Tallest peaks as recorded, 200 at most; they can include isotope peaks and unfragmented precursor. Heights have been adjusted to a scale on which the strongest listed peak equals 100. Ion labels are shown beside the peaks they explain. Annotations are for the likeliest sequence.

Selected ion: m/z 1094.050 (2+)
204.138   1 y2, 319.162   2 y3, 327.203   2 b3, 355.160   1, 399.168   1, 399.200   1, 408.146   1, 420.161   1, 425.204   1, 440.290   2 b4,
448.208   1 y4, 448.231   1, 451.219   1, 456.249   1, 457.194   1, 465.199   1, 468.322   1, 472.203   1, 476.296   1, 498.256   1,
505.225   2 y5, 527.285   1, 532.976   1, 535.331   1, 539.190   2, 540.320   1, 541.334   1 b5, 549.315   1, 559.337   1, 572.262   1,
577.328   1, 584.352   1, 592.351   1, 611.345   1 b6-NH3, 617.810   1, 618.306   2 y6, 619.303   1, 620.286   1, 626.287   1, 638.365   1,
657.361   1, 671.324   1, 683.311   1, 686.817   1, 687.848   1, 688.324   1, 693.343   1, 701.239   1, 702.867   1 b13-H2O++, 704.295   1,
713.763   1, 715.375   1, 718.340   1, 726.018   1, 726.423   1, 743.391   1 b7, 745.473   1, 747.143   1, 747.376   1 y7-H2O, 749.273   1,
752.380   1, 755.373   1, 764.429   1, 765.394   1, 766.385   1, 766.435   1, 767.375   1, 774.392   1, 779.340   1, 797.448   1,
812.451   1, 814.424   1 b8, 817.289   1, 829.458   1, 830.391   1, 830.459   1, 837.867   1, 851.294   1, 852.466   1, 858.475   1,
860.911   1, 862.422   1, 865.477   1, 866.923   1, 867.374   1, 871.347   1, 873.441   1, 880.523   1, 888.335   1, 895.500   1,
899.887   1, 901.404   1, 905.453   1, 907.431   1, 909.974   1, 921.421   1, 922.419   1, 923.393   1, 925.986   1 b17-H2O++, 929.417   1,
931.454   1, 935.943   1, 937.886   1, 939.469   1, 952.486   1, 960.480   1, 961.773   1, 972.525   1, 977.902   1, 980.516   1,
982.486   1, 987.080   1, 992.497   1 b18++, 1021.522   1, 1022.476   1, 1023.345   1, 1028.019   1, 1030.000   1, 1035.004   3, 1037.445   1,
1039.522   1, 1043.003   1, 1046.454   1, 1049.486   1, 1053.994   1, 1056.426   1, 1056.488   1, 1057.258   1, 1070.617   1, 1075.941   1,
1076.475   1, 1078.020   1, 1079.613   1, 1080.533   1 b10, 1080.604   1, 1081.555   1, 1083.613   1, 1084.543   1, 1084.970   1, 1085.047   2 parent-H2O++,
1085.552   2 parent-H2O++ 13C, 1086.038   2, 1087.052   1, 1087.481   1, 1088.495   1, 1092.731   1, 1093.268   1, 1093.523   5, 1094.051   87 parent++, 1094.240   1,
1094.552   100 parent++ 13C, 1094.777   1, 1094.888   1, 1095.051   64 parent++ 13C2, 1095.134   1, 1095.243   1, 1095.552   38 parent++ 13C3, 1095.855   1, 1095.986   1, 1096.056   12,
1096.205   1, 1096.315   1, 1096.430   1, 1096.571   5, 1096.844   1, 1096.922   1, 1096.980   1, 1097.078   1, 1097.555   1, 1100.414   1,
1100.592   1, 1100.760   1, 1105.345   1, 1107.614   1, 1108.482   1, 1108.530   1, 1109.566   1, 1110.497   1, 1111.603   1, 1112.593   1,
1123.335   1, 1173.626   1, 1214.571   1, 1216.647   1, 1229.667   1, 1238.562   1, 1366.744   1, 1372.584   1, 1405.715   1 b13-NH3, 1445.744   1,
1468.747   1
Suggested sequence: INVLTSDAHEQTLFLGEDGK [probable, 90%]
PTMs: none | Chemical formula: C95H151N25O34 | Explained intensity: 70% | Bond coverage: 11 of 19 | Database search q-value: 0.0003 | Measured neutral mass: 2186.085 Da | Order not fixed by the main ion series: I1-V3, S6-D7, H9-E10, Q11-F14, G19-K20

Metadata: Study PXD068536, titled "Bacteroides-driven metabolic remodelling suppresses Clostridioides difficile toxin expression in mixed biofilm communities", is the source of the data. Origin (species): Phocaeicola dorei CL02T00C15. Conditions of this sample: strain: CL02T00C15; medium: SAB+ broth. The peptides come from proteins digested with trypsin. Analysis was carried out on timsTOF Pro.